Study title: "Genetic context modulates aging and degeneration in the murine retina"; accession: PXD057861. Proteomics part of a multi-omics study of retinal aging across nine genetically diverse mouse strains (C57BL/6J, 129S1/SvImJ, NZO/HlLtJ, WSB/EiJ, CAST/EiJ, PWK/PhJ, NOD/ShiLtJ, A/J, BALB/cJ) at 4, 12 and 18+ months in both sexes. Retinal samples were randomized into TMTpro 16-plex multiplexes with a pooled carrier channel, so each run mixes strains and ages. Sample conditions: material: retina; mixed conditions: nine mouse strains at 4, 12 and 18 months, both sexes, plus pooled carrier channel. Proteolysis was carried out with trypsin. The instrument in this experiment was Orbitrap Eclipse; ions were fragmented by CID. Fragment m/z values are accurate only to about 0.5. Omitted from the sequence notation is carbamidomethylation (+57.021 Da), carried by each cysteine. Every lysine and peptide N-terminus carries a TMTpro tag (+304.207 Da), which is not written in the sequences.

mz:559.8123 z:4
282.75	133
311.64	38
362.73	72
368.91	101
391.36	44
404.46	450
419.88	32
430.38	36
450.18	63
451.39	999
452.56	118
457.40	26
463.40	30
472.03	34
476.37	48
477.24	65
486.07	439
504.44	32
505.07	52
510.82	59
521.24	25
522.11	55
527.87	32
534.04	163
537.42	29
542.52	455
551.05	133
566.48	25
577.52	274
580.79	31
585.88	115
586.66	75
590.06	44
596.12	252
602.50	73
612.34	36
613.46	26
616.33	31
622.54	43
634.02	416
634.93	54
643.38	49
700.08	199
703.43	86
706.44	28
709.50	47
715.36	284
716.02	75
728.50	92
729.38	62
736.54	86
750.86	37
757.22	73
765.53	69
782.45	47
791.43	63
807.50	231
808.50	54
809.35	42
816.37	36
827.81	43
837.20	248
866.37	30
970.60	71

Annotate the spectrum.
451.39  y1
282.75  y2++
534.04  y7++
577.52  y8++
634.02  y9++
715.36  y10++
622.54  b3
736.54  b4
368.91  b4++
807.50  b5
970.60  b6
486.07  b6++
542.52  b7++
585.88  b8++
643.38  b9++
700.08  b10++
728.50  b11++
837.20  b13++
404.46  b1 or b5++
452.56  y1 isotope
808.50  b5 isotope

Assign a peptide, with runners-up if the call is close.
  VFANAYLSDLGGCIK (confidence 99%)

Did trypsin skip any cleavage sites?
The peptide contains none.

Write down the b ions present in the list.
b3, b4, b5, b6, b7, b8, b9, b10, b11 and b13.

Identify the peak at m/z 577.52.
The ion y8++ accounts for m/z 577.52: the last 8 residues (SDLGGCIK), charge 2+.